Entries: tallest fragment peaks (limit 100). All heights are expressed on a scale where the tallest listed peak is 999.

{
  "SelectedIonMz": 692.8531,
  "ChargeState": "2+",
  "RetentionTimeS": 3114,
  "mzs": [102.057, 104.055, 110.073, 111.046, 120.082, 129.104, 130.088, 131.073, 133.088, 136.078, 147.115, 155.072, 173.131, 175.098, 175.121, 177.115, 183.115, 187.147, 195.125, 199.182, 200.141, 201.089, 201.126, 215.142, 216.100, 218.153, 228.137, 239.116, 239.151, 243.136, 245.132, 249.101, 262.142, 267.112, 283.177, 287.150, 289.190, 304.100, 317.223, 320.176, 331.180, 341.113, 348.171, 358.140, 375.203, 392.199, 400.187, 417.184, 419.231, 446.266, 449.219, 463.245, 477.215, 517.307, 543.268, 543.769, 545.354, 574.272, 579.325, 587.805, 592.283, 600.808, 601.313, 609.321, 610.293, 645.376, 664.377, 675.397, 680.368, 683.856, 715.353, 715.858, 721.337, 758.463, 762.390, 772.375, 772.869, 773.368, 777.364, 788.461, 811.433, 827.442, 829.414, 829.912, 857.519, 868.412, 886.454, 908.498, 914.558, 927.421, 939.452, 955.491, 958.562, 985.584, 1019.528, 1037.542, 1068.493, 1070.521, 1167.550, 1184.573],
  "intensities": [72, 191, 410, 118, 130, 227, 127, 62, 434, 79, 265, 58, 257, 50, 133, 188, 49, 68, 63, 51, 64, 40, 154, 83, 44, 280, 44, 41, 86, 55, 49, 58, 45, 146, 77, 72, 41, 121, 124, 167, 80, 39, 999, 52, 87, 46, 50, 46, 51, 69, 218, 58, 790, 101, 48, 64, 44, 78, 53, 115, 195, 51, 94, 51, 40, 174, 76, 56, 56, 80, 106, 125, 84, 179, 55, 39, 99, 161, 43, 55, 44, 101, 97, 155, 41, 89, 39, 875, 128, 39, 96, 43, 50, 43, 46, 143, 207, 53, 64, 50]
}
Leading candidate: [Gln->pyro-Glu]-QVHEPFFAEVAK
Posterior probability: 0.90
Error: +6.7 ppm
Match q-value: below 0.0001
Protein: ASCH domain-containing protein (C122C_0574, A0A9Q3SYQ9)
Protein's organism: Leuconostoc gasicomitatum
Measured neutral mass: 1383.692 Da
Order not fixed by the main ion series: Q1-V2
Peak annotations: imm E = 102.057, imm H = 110.073, imm F = 120.082, y1-18 = 129.104, y1-17 = 130.088, y1 = 147.115, a2 = 183.115, y2-18 = 200.141, internal AE = 201.089, y2-17 = 201.126, y2 = 218.153, internal HE-28 = 239.116, internal PF = 245.132, internal HE-18 = 249.101, internal HE = 267.112, y3 = 317.223, a3 = 320.176, b3 = 348.171, internal PFF = 392.199, y4 = 446.266, a4 = 449.219, b4 = 477.215, y5 = 517.307, b5 = 574.272, y10^2+ = 587.805, internal PFFAE = 592.283, y6 = 664.377, prec-18^2+ = 683.856, b6 = 721.337, b7 = 868.412, y8 = 908.498, b8 = 939.452, y9-18 = 1019.528, y9 = 1037.542, b9 = 1068.493, b10 = 1167.550

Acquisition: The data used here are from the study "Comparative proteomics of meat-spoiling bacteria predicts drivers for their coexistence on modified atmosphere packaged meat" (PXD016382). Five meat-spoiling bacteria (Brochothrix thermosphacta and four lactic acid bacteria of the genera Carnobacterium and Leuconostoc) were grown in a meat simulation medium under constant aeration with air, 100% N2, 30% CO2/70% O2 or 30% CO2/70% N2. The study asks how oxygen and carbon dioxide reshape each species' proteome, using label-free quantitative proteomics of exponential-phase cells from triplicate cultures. Sample conditions: material: bacterial cells; medium: meat simulation medium; time: exponential growth phase. enzyme=trypsin. Acquisition: HCD on Q Exactive HF-X.